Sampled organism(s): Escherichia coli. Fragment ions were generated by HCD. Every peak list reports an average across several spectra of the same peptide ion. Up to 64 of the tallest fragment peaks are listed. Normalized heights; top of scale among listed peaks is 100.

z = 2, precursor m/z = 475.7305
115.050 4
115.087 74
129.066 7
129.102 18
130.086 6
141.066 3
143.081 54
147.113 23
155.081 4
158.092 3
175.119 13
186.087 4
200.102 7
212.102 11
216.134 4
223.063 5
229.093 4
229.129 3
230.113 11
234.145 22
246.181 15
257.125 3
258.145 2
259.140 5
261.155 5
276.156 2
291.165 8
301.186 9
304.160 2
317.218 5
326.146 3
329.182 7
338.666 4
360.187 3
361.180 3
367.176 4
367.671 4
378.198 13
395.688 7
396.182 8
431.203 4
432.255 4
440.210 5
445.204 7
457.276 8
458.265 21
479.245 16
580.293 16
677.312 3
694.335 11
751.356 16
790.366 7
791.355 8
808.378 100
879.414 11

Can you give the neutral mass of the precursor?
949.446 Da, calculated as (m/z − 1.00728) × 2.

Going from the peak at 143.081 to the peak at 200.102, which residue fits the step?
The gap is 57.021, which matches glycine (G), residue mass 57.021.

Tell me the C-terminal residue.
Lysine, K.

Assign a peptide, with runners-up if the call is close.
AAGGNTTSGSK - secure

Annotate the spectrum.
147.113 [y1+], 234.145 [y2+], 291.165 [y3+], 378.198 [y4+], 479.245 [y5+], 580.293 [y6+], 694.335 [y7+], 751.356 [y8+], 808.378 [y9+], 879.414 [y10+], 440.210 [y10++], 143.081 [b2+], 200.102 [b3+], 257.125 [b4+], 129.102 [y1-H2O+], 130.086 [y1-NH3+], 216.134 [y2-H2O+], 360.187 [y4-H2O+], 677.312 [y7-NH3+], 338.666 [y7-H2O++], 367.176 [y8-H2O++], 367.671 [y8-NH3++], 790.366 [y9-H2O+], 791.355 [y9-NH3+], 395.688 [y9-H2O++], 396.182 [y9-NH3++], 431.203 [y10-H2O++], 115.087 [a2+], 229.129 [a4+], 115.050 [int(GG)], 129.066 [int(AG)], 186.087 [int(AGG)], 229.093 [int(GGN)]

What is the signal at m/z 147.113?
The ion at m/z 147.113 is y1+, corresponding to the last residue (K), charge 1+.

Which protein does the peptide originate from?
Der GTPase-activating protein YihI (yihI, P0A8H6), residues 46 to 56.

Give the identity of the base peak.
The ion observed at m/z 808.378 is y9+. It represents the last 9 residues (GGNTTSGSK), charge 1+.

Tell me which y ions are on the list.
y1, y2, y3, y4, y5, y6, y7, y8, y9 and y10.